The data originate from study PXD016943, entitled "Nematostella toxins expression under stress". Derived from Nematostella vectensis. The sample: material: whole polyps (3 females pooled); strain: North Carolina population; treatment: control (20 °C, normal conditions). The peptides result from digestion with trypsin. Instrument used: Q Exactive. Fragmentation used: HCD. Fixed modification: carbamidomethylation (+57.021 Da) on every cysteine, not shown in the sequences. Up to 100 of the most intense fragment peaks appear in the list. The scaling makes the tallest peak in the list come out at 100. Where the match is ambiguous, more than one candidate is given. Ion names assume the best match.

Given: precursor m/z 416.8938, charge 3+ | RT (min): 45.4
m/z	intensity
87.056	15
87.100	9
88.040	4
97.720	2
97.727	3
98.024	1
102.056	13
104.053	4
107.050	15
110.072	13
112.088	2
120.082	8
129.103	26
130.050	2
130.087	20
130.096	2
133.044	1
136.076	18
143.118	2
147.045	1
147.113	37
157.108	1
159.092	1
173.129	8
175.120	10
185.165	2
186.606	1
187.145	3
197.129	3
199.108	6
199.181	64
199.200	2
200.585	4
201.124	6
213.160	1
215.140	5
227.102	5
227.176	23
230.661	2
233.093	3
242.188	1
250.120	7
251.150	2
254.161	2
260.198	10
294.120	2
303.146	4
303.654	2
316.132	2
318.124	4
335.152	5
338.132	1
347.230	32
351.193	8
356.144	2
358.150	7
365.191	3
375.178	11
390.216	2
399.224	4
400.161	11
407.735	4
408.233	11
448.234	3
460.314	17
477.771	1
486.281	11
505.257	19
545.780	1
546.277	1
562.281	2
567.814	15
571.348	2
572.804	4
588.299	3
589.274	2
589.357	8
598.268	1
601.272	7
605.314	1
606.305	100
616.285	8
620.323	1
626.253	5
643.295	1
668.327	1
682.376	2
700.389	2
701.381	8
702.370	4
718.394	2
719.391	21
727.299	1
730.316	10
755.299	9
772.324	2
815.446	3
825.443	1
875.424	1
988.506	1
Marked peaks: 147.113 y1; 260.198 y2; 347.230 y3; 460.314 y4; 230.661 y4²⁺; 589.357 y5; 718.394 y6; 815.446 y7; 408.233 y7²⁺; 486.281 y8²⁺; 567.814 y9²⁺; 129.103 y1-H2O; 130.087 y1-NH3; 242.188 y2-H2O; 571.348 y5-H2O; 700.389 y6-H2O; 351.193 y6-NH3²⁺; 399.224 y7-H2O²⁺; 477.771 y8-NH3²⁺; 772.324 b6-NH3; 87.056 a1; 250.120 a2; 356.144 internal-PEE; 102.056 Imm-E; 112.088 Imm-R-NH3; 136.076 Imm-Y
Likeliest peptide: NYRPEEISLK
How sure: high
Mods: none; Precursor error: +6.9 ppm; Intensity explained: 35%; Bonds covered: 9 of 9; Protein match: SHSP domain-containing protein (NEMVEDRAFT_v1g129111, A7SRS3); Position in protein: 15-24; Taxon: Nematostella vectensis; Measured neutral mass: 1247.660 Da